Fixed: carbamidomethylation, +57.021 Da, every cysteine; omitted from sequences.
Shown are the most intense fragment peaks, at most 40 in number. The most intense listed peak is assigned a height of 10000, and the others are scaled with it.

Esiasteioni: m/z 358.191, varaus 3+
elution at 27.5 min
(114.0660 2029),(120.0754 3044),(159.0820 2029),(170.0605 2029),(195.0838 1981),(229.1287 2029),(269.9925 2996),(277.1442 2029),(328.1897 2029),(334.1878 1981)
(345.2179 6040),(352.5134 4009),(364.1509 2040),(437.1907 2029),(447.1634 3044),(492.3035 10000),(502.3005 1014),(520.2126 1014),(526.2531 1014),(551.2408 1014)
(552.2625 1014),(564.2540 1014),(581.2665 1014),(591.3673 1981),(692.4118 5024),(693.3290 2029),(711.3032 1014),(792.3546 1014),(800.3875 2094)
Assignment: WGHTVFVAR [99%]
PTMs: none
Explained intensity: 46%
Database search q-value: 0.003
Marked peaks: 229.1287 = y2-17, 328.1897 = y3-17, 345.2179 = y3, 352.5134 = prec-17^3, 492.3035 = y4, 581.2665 = b5, 591.3673 = y5, 692.4118 = y6

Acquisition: Digestion enzyme: trypsin.